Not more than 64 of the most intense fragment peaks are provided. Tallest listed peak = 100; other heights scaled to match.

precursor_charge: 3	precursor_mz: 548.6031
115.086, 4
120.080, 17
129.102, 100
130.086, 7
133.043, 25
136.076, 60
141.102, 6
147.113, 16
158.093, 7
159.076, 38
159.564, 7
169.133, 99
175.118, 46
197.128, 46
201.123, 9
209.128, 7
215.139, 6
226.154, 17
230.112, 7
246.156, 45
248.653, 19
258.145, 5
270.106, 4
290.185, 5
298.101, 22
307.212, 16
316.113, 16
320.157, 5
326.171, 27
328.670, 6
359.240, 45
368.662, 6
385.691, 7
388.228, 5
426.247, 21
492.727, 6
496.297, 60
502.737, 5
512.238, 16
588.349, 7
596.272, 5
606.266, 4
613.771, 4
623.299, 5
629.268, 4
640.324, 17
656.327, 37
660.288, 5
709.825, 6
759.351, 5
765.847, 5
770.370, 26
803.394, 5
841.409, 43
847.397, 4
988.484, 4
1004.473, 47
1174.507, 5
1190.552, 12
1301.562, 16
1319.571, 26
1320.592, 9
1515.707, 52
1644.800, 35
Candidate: KPVEE[Carbamidomethyl]YANC[Carbamidomethyl]HLAR - more likely than not; else KPVE[Carbamidomethyl]EYANC[Carbamidomethyl]HLAR - less likely
Source protein: Serotransferrin (TF, P02787) | Species: Homo sapiens | Measured neutral mass: 1642.787 Da
Matched peaks (first sequence): 175.12 -> y1+, 246.16 -> y2+, 359.24 -> y3+, 496.30 -> y4+, 248.65 -> y4++, 656.33 -> y5+, 328.67 -> y5++, 770.37 -> y6+, 385.69 -> y6++, 841.41 -> y7+, 1004.47 -> y8+, 502.74 -> y8++, 1190.55 -> y9+, 1319.57 -> y10+, 660.29 -> y10++, 709.83 -> y11++, 1515.71 -> y12+, 226.15 -> b2+, 640.32 -> b5+, 803.39 -> b6+, 988.48 -> b8+, 158.09 -> y1-NH3+, 320.16 -> y5-NH3++, 1301.56 -> y10-H2O+, 209.13 -> b2-NH3+, 307.21 -> b3-H2O+, 623.30 -> b5-NH3+, 169.13 -> internal-PV-CO, 197.13 -> internal-PV, 298.10 -> internal-EE[Carbamidomethyl]-H2O, 316.11 -> internal-EE[Carbamidomethyl], 326.17 -> internal-PVE, 512.24 -> internal-PVEE[Carbamidomethyl], 133.04 -> imm(C(cam)), 136.08 -> imm(Y)

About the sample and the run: Species sampled: Homo sapiens. Experimental condition: material: cerebrospinal fluid. Protease used: trypsin. MS/MS acquired on Q Exactive. Processing: isotope clusters collapsed and converted to charge 1; other peaks left as measured.